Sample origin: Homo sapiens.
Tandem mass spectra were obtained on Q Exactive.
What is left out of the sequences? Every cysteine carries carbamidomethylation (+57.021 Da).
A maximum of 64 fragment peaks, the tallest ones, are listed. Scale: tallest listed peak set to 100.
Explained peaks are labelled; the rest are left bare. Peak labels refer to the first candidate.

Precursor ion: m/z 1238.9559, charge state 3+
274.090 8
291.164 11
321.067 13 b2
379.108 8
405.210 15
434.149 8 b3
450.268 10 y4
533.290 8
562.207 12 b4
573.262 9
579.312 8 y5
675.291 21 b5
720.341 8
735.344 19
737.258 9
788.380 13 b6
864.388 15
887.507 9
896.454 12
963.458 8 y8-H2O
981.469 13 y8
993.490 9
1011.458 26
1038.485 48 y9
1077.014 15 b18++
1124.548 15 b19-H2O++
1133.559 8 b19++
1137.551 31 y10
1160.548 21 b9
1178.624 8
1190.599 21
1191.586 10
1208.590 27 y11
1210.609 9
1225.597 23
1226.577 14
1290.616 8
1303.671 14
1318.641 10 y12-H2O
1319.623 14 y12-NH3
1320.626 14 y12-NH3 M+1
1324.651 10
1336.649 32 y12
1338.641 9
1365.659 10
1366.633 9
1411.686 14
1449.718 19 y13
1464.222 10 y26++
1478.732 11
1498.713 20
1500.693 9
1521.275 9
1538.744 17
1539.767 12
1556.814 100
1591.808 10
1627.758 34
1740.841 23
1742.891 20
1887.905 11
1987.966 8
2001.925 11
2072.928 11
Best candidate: CCLQLITDRPPAIQEELDLIQAVGCLEEFGVK
Confidence: firm, 99%
Mods: only the fixed ones; Elemental formula: C161H264N42O52S3; Theoretical neutral mass: 3713.8467 Da; Mass error: -0.2 ppm; Intensity explained: 37%; Protein match: NBAS subunit of NRZ tethering complex (NBAS, A2RRP1); Protein positions: 1198-1229; Neutral mass: 3713.846 Da; Stretches of unproven order: T7-R9, P10-D18, C25-E27, F29-K32